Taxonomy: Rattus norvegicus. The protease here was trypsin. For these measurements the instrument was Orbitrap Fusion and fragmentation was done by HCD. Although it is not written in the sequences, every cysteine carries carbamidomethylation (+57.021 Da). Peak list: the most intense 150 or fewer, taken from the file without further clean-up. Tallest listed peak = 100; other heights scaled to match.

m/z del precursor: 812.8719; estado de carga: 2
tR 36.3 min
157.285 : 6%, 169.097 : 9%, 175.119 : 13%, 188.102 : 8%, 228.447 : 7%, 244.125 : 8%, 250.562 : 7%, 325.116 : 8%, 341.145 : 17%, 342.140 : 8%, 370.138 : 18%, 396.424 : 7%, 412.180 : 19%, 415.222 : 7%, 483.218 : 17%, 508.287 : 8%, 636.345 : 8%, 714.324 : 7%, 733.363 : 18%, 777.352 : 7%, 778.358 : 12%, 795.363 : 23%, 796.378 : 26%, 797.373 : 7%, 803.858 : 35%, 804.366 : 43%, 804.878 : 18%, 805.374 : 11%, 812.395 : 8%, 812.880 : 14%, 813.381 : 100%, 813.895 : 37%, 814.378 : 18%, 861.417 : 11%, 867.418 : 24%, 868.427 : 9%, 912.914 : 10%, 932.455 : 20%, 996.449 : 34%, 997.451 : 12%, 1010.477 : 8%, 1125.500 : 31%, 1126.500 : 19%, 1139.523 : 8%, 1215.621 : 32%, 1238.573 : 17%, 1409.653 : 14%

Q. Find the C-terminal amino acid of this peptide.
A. It is arginine (R).

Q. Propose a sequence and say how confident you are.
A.
1) QSGNLEEACQSFVR: almost certain, 99%

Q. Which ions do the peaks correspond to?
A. p-NH3^2 at 804.366 | p-H2O^2 at 803.858 | y8 at 996.449 | y9 at 1125.500 | y6 at 796.378 | y7 at 867.418 | y9 13C at 1126.500 | b4-NH3 at 370.138 | b5-NH3 at 483.218 | y10 at 1238.573 | y12 at 1409.653 | y1 at 175.119 | y8 13C at 997.451 | y6-H2O at 778.358 | y7 13C at 868.427 | y4 at 508.287 | y5 at 636.345 | a2 at 188.102

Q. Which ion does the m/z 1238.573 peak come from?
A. m/z 1238.573 is y10: the last 10 residues (LEEACQSFVR), charge 1+.